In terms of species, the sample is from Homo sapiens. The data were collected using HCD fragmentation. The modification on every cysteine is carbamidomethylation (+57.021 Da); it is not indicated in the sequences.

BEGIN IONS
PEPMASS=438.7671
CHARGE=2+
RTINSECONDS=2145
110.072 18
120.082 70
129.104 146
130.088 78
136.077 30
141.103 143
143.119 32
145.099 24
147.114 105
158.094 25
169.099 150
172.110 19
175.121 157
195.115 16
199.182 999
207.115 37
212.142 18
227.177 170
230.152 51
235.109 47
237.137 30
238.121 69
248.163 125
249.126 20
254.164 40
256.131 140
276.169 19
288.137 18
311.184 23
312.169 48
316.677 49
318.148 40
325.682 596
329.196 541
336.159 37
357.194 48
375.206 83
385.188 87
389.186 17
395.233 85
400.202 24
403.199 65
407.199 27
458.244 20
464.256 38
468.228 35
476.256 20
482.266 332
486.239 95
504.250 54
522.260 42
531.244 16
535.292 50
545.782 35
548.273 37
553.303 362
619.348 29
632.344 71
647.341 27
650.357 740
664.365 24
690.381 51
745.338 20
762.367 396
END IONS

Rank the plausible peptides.
1. LLPASFTK | 99%

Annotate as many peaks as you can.
imm F = 120.082 | y1-H2O = 129.104 | y1-NH3 = 130.088 | internal-PA-CO = 141.103 | y1 = 147.114 | internal-PA = 169.099 | a2 = 199.182 | internal-SF-CO = 207.115 | b2 = 227.177 | y2-H2O = 230.152 | internal-SF = 235.109 | internal-PAS-H2O = 238.121 | y2 = 248.163 | internal-FT = 249.126 | internal-PAS = 256.131 | y6-H2O^2+ = 316.677 | internal-SFT-H2O = 318.148 | y6^2+ = 325.682 | internal-SFT = 336.159 | y3 = 395.233 | internal-PASF = 403.199 | internal-ASFT = 407.199 | y4-H2O = 464.256 | y4 = 482.266 | internal-PASFT = 504.250 | y5-H2O = 535.292 | y5 = 553.303 | y6-H2O = 632.344 | y6 = 650.357

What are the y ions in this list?
y1, y2, y3, y4, y5 and y6.

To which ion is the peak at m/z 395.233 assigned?
For m/z 395.233, the assignment is y3: the last 3 residues (FTK), charge 1+.